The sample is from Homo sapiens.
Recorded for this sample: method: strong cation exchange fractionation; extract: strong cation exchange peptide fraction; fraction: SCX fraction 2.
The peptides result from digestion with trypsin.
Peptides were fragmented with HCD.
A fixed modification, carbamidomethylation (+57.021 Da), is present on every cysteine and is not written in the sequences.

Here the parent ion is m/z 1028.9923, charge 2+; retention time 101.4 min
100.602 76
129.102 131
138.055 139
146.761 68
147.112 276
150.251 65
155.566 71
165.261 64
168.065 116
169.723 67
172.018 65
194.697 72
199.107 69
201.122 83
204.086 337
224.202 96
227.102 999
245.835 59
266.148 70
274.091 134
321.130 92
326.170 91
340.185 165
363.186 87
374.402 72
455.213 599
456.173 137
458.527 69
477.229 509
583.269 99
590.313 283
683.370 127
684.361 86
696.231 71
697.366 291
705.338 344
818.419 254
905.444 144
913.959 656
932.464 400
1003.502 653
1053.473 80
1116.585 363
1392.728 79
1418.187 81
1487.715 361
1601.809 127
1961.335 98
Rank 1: NDPELDQQLANLDLNSEK picked at isotope +1
Estimated probability: 0.90
Other candidates: none close
Molecular formula: C85H138N24O35
Calculated mass: 2054.9756 Da
Share of listed intensity explained: 70%
Backbone bonds with an ion: 12 of 17
From protein: ATP-dependent RNA helicase DDX3Y (DDX3Y, O15523)
Location: 8-25
Stretches of unproven order: N1-D2, P3-E4, D6-Q8, S16-E17
Ions assigned: 129.102 [y1-H2O]; 147.112 [y1]; 199.107 [int(PE-CO)]; 227.102 [int(PE)]; 340.185 [int(PEL)]; 363.186 [y3]; 455.213 [int(DPEL)]; 456.173 [b4]; 477.229 [y4]; 583.269 [int(PELDQ)]; 590.313 [y5]; 705.338 [y6]; 818.419 [y7]; 905.444 [y16-NH3++]; 913.959 [y16++]; 932.464 [y8]; 1003.502 [y9]; 1053.473 [b9]; 1116.585 [y10]; 1487.715 [y13]